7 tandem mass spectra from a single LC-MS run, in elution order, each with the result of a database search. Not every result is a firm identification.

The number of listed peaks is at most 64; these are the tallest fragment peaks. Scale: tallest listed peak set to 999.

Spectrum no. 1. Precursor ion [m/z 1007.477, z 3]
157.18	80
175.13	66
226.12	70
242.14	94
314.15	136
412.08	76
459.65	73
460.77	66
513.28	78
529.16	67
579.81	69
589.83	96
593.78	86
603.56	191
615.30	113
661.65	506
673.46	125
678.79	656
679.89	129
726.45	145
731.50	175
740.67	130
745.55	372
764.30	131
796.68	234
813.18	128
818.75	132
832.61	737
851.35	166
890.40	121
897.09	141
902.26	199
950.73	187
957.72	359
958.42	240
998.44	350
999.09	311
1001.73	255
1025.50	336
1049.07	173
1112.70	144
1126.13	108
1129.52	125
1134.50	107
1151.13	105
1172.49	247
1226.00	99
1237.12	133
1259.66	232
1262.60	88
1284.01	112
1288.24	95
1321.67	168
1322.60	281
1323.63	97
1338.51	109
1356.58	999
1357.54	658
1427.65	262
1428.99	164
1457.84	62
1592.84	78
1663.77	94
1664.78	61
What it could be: {"SSPKEELHPTASSQLAPSFSSSSSSSSGPR selected as M+1": "more likely than not, 80%", "SSPKEELHPTASSQ[+0.9840]LAPSFSSSSSSSSGPR": "less likely, 5%"}
Taxon: Mus musculus
Assignments (best match):
y8: 764.30
y9: 851.35
y11: 1025.50
y11^2: 513.28
y12: 1172.49
y14: 1356.58
y14^2: 678.79
y15: 1427.65
y20^2: 957.72
b5: 529.16
b14^2: 740.67
b15: 1592.84
b16: 1663.77
b16^2: 832.61
b19^2: 998.44
y14-H2O: 1338.51
y21-H2O^2: 999.09
y25-H2O^2: 1237.12
y29-H2O^2: 1457.84
b8-H2O: 890.40
y1-H2O or b2-H2O: 157.18
y14 iso1: 1357.54
b16 iso1: 1664.78

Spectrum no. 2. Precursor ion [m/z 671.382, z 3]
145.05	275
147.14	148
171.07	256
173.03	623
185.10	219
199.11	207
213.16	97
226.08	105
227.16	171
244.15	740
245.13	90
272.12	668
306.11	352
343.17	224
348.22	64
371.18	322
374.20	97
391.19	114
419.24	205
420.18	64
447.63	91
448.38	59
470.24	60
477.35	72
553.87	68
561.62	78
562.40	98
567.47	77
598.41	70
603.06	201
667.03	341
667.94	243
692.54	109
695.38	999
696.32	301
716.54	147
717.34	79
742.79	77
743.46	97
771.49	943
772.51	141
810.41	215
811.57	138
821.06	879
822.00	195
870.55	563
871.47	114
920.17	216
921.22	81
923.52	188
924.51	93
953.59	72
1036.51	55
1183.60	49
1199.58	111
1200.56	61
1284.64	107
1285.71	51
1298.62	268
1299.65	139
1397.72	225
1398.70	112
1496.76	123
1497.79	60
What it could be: {"TAVVVGTVTDDVRILEVPK selected as M+1": "highly likely, 90%"}
Taxon: Mus musculus
Assignments:
y1: 147.14
y2: 244.15
y3: 343.17
y8: 953.59
y8^2: 477.35
y10: 1183.60
y11: 1284.64
y12^2: 692.54
y13^2: 742.79
y14^2: 771.49
y15^2: 821.06
y16^2: 870.55
y17^2: 920.17
b2: 173.03
b3: 272.12
b4: 371.18
b5: 470.24
y2-H2O: 226.08
b9-H2O: 810.41
a2: 145.05
b9-H2O iso1: 811.57
y11 iso1: 1285.71

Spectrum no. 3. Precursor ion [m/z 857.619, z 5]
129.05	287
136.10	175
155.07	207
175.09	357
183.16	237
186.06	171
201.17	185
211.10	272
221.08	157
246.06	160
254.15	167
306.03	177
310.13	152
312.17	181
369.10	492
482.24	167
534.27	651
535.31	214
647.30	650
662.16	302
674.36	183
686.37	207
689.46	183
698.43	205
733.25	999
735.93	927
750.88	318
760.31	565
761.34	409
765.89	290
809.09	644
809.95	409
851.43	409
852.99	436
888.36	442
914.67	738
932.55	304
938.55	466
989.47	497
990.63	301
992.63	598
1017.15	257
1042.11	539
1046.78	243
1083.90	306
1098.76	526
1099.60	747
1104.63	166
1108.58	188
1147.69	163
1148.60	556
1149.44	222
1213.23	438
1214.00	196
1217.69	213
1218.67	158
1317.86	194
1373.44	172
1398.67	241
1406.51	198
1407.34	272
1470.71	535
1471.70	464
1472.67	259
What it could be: {"KNHEEEMRDLQNVSTGDVNVEMNAAPGVDLTQLLNNMR selected as M+2": "highly likely, 85%"}
Taxon: Mus musculus
Assignments:
y1: 175.09
y2: 306.03
y4: 534.27
y5: 647.30
y6: 760.31
y7: 888.36
y8: 989.47
y10: 1217.69
y13: 1470.71
y13^2: 735.93
b17^2: 992.63
b18^2: 1042.11
b19^3: 733.25
b20^2: 1148.60
b21^2: 1213.23
b21^3: 809.09
b22^3: 852.99
b24^3: 914.67
b25^2: 1406.51
b30^3 or b19^2: 1098.76
y4 iso1: 535.31
y8 iso1: 990.63
y10 iso1: 1218.67
y13 iso1: 1471.70

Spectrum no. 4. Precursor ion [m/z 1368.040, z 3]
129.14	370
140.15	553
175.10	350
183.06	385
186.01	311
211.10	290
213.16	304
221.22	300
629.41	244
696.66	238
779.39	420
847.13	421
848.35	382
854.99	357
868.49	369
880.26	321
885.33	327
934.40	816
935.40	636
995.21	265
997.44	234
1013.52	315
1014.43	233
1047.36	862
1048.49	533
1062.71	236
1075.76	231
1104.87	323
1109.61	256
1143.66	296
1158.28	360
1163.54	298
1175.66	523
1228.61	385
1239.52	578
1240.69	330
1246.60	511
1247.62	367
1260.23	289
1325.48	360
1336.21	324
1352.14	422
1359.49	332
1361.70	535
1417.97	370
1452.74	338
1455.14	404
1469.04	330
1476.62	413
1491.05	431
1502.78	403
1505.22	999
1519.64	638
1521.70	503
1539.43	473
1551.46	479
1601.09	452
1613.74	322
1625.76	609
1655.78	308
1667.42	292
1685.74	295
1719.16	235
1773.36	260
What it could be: {"QQLQEKEELISTLQTQLSQTQAEQAAQLSSMQQVVR selected as M+2": "more likely than not, 80%", "QQ[+0.9840]LQEKEELISTLQTQLSQTQAEQAAQLSSMQQVVR selected as M+1": "less likely, 5%"}
Taxon: Mus musculus
Assignments (best match):
y1: 175.10
y5: 629.41
y7: 847.13
y8: 934.40
y9: 1047.36
y10: 1175.66
y11: 1246.60
b8: 1013.52
b10: 1239.52
b15^2: 885.33
b8-H2O: 995.21
b9-NH3: 1109.61
b8 iso1: 1014.43
y9 iso1: 1048.49
b10 iso1: 1240.69
y11 iso1: 1247.62

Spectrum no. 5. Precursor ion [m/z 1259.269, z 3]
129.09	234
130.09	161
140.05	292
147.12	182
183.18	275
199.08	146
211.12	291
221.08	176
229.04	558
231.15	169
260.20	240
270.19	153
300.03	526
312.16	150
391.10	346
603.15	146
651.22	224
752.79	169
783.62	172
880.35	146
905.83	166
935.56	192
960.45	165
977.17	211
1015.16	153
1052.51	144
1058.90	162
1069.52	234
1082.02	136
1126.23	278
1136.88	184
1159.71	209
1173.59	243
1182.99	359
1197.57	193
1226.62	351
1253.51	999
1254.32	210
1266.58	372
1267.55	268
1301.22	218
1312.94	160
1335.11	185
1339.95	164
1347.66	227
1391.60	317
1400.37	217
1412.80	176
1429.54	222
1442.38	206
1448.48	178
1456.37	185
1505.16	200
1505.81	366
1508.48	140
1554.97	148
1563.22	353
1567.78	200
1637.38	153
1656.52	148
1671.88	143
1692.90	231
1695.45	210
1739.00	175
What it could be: {"NNASTDYDLSDKSIN[+0.9840]PLGGFVHYGEVTNDFIMLK": "less likely, 30%", "NNASTDYDLSDKSINPLGGFVHYGEVTNDFIMLK selected as M+1": "less likely, 15%", "NNASTDYDLSDKSINPLGGFVHYGEVTN[+0.9840]DFIMLK": "less likely, 15%"}
Assignments (best match):
y1: 147.12
y2: 260.20
y3: 391.10
y5: 651.22
y7: 880.35
y11: 1266.58
y12: 1429.54
y16^2: 935.56
y19^2: 1069.52
y21^2: 1182.99
y22^2: 1226.62
y25^2: 1391.60
y30^2: 1695.45
y31^2: 1739.00
y31^3: 1159.71
b2: 229.04
b3: 300.03
b6: 603.15
b29^2: 1563.22
y1-H2O: 129.09
b2-H2O: 211.12
y26^2 or b27^2: 1448.48
y27^2 or b28^2: 1505.81
precursor-H2O^3: 1253.51
y11 iso1: 1267.55

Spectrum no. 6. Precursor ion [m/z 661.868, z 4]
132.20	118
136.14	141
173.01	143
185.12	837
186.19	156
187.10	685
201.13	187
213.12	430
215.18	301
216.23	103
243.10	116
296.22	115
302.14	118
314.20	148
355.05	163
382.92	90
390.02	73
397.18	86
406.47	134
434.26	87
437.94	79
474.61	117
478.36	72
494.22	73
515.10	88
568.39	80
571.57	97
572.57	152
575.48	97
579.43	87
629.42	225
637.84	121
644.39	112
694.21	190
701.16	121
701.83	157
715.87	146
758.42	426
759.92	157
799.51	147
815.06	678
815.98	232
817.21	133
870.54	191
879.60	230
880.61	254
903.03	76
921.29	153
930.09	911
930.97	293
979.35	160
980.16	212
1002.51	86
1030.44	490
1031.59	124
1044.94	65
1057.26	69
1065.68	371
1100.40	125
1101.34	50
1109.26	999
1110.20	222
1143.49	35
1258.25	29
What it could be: {"LVTLSATVTELEEDLGTARRDLIK selected as M+1": "highly likely, 90%"}
Taxon: Mus musculus
Assignments:
y3^2: 187.10
y5: 644.39
y13^2: 758.42
y14^2: 815.06
y15^2: 879.60
y16^2: 930.09
y17^2: 979.35
y18^2: 1030.44
y19^2: 1065.68
y20^2: 1109.26
b2: 213.12
b3: 314.20
y2-NH3: 243.10
y15-H2O^2: 870.54
b3-H2O: 296.22
a2: 185.12
b12^2 or y11^2: 629.42
y12^2 or b13^2: 694.21

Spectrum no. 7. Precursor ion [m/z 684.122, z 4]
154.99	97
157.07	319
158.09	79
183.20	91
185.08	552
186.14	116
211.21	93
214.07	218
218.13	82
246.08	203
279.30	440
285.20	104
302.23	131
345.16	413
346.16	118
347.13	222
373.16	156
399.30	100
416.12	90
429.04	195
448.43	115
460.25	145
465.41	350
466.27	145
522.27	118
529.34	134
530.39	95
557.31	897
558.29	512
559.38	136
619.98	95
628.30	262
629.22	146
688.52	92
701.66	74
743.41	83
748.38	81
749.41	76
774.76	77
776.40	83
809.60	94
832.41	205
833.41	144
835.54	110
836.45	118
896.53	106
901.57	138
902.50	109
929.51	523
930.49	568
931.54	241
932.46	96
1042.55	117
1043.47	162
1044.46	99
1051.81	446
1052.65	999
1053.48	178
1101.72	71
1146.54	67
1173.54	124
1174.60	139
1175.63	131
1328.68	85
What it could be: {"FGGIDILVNNASAISLTNTLDTPTKR selected as M+2": "less likely, 25%"}
Assignments:
y10: 1146.54
y15^2: 809.60
y21^3: 748.38
b9: 929.51
b9^2: 465.41
b10: 1043.47
y1-H2O: 157.07
y2-H2O: 285.20
y12-H2O: 1328.68
b10 iso1: 1044.46

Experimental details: Derived from Mus musculus. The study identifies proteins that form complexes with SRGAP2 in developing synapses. Recorded for this sample: strain: Swiss; material: brain synaptic membrane fraction; time: postnatal day 15; extract: co-immunoprecipitation, on-bead tryptic digest. Proteins were subjected to digestion with trypsin. Instrument: Orbitrap Fusion, HCD. Fragment m/z values are accurate only to about 0.5.